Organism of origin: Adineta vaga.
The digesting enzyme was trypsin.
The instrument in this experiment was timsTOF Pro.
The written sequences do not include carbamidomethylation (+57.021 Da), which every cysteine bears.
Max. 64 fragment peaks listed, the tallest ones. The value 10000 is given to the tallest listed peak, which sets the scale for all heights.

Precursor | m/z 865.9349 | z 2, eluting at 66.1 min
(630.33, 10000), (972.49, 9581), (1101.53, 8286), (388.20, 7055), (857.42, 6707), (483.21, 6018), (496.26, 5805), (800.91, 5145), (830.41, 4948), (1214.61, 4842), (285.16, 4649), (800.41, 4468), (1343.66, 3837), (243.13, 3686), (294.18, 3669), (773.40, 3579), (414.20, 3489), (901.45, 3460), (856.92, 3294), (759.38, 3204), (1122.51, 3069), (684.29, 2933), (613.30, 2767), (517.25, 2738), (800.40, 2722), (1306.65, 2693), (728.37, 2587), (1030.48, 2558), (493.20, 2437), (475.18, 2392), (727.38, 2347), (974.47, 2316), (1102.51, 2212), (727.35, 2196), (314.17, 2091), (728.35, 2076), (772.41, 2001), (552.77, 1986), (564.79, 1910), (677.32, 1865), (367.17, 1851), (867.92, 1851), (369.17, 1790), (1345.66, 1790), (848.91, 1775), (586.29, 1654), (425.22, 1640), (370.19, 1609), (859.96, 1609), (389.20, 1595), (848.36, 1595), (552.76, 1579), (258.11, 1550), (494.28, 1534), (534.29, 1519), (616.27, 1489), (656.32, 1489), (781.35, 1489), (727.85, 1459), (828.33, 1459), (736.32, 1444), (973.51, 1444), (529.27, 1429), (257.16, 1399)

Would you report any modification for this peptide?
Modifications to report: none.

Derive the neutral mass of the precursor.
Using (m/z − 1.00728) × 2, the mass is 1729.855 Da.

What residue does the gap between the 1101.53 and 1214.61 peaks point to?
The spacing comes out at 113.08. That corresponds to leucine or isoleucine (L/I), residue mass 113.08.

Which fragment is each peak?
294.18,y2 +FK
425.22,y3 +M
496.26,y4 +A
772.41,y6 +YL
901.45,y7 +E
972.49,y8 +A
1101.53,y9 +E
1214.61,y10 +L
1343.66,y11 +E
800.41,y13^2 +KQ
388.20,b3 +MKQ
517.25,b4 +E
630.33,b5 +L
759.38,b6 +E
830.41,b7 +A
1122.51,b9 +EY
1306.65,b11 +LA
727.35,y12-H2O^2
727.85,y12-NH3^2
370.19,b3-H2O
613.30,b5-NH3
552.76,b9-H2O^2
856.92,prec-H2O^2
857.42,prec-NH3^2
243.13,int EL
257.16,int KQ
314.17,int LEA
493.20,int EAEY
728.35,y12-NH3^2 13C
800.91,y13^2 13C

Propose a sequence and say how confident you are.
MKQELEAEYLAMFK
Confidence: 0.99